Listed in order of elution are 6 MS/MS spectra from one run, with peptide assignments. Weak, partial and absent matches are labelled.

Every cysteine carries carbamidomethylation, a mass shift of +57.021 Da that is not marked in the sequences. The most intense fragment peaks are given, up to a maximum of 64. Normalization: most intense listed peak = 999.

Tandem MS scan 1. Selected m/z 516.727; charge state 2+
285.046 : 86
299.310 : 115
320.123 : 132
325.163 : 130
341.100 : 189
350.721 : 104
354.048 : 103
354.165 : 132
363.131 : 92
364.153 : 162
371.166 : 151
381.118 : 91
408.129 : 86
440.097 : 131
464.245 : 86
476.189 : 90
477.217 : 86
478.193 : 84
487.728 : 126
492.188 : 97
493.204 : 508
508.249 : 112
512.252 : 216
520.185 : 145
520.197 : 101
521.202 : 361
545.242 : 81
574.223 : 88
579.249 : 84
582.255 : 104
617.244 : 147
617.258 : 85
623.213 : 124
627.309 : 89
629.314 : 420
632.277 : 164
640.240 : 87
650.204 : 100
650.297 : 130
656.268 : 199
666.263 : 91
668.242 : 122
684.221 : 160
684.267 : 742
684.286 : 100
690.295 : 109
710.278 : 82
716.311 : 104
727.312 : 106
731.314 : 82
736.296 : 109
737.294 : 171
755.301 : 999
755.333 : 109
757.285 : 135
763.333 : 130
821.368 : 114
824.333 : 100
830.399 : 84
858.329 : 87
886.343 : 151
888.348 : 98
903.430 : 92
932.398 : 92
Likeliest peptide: ET(-18.01)GNHYAMK (55%) / E(-18.01)TGNHYAMK (35%)
Localization is not certain.
Matched peaks for the leading candidate: 512.252 y4, 325.163 y5 2+, 903.430 y8, 521.202 b5, 684.267 b6, 755.301 b7, 886.343 b8, 632.277 y5-NH3, 666.263 b6-H2O, 737.294 b7-H2O, 656.268 a6, 727.312 a7

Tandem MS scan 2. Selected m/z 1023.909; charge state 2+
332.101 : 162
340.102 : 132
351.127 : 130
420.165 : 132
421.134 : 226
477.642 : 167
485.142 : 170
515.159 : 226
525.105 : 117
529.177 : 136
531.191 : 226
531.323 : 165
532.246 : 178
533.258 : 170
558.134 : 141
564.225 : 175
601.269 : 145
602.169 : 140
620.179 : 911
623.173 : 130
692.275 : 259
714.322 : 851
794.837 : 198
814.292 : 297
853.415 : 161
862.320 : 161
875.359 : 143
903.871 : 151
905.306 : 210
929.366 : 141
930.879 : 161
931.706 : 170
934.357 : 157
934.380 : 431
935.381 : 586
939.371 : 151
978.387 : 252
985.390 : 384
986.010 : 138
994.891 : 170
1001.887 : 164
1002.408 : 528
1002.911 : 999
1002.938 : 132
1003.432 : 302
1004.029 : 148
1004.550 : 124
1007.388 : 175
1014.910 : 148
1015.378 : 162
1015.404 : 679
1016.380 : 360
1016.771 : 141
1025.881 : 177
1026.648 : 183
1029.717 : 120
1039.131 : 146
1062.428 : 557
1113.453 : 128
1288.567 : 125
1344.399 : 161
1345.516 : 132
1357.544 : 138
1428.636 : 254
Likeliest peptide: GNQCCPPK(+43.01)QNQCCQPK (40%)
Matched peaks: 532.246 y4, 692.275 y5, 934.380 y7, 1062.428 y8, 714.322 y11 2+, 620.179 b5, 814.292 b7, 985.390 b8, 1113.453 b9, 602.169 b5-H2O, 1014.910 precursor-H2O 2+, 1015.404 precursor-NH3 2+, 531.191 QNQC internal

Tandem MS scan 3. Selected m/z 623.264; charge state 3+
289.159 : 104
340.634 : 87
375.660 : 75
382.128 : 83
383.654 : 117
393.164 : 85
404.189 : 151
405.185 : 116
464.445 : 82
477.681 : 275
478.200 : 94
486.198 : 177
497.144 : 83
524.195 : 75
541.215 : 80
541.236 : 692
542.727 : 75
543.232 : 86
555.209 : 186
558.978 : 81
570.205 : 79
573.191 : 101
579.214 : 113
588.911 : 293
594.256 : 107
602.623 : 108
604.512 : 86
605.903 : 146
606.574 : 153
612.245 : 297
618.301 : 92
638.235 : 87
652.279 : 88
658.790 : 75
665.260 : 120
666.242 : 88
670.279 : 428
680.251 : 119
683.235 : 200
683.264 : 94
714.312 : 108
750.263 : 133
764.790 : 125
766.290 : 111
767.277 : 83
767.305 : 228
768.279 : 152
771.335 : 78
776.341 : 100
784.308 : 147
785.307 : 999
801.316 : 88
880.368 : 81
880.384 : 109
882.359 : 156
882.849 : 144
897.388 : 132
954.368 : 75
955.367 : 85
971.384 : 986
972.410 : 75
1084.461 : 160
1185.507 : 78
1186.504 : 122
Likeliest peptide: NET(-18.01)NNQTIWDEHDNR (55%) / NE(-18.01)TNNQTIWDEHDNR (30%)
Localization is not certain.
Matched peaks for the leading candidate: 289.159 y2, 404.189 y3, 541.236 y4, 670.279 y5, 785.307 y6, 393.164 y6 2+, 971.384 y7, 486.198 y7 2+, 1084.461 y8, 542.727 y8 2+, 1185.507 y9, 714.312 y11 2+, 771.335 y12 2+, 555.209 b5, 683.264 b6, 784.308 b7, 897.388 b8, 652.279 y5-H2O, 768.279 y6-NH3, 954.368 y7-NH3, 477.681 y7-NH3 2+, 665.260 b6-H2O, 666.242 b6-NH3, 766.290 b7-H2O, 767.305 b7-NH3, 880.384 b8-NH3, 382.128 DEH internal, 543.232 y8 2+ isotope, 955.367 y7-NH3 isotope

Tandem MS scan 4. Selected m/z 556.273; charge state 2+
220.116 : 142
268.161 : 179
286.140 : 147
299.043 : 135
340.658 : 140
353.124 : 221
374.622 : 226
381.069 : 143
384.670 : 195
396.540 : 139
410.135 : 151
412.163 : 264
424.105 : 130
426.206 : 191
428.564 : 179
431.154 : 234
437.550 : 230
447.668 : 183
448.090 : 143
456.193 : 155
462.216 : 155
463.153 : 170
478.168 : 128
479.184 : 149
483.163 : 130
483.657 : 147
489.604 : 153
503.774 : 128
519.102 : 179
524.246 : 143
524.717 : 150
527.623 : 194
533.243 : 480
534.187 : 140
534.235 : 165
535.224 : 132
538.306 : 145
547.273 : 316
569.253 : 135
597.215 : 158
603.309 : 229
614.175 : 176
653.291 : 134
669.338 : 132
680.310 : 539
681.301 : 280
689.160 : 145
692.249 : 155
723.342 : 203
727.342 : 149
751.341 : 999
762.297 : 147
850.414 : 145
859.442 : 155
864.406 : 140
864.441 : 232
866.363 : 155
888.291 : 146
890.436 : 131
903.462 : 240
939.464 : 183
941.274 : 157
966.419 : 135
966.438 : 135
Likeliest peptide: no confident match

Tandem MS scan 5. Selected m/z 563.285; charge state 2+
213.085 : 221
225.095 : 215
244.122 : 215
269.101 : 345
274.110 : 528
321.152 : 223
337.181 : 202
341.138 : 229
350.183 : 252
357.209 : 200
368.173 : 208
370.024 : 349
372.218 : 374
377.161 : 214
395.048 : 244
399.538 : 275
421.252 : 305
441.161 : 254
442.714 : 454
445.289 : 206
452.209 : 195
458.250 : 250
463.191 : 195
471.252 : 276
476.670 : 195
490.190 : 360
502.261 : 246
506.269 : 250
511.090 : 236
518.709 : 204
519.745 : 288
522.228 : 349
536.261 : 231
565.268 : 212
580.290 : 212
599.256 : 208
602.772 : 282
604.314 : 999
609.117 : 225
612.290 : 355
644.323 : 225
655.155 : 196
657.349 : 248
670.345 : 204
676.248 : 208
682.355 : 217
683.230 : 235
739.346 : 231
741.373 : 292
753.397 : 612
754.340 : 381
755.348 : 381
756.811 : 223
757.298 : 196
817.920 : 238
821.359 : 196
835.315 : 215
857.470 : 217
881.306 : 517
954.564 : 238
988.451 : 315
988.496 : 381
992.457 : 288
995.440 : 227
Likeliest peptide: HMVTGLDPQK (85%)
Mods: none; Chemical formula: C48H80N14O15S; Backbone bonds with an ion: 5 of 9
Matched peaks: 372.218 y3, 657.349 y6, 857.470 y8, 988.496 y9, 269.101 b2, 368.173 b3, 754.340 b7, 741.373 y7-NH3

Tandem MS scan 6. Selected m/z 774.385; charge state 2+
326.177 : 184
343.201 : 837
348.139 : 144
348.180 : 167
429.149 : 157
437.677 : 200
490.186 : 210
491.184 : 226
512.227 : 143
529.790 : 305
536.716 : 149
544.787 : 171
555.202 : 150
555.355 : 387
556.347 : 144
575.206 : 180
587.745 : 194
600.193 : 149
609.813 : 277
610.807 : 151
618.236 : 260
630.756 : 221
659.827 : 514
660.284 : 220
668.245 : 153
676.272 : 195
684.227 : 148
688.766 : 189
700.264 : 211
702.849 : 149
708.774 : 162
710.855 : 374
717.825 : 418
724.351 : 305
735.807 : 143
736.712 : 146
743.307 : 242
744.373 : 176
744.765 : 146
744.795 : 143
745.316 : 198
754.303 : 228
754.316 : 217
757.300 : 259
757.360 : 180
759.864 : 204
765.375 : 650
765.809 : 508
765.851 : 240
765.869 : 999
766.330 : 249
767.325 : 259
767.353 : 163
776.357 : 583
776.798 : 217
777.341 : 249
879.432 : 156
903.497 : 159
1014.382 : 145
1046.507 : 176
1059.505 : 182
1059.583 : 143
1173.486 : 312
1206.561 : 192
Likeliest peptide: unidentified

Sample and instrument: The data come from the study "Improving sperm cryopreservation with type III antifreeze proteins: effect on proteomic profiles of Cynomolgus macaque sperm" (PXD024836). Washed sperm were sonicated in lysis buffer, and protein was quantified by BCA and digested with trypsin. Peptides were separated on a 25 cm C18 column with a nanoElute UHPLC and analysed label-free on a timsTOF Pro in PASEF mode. Protein cleavage by trypsin. Recorded on timsTOF Pro.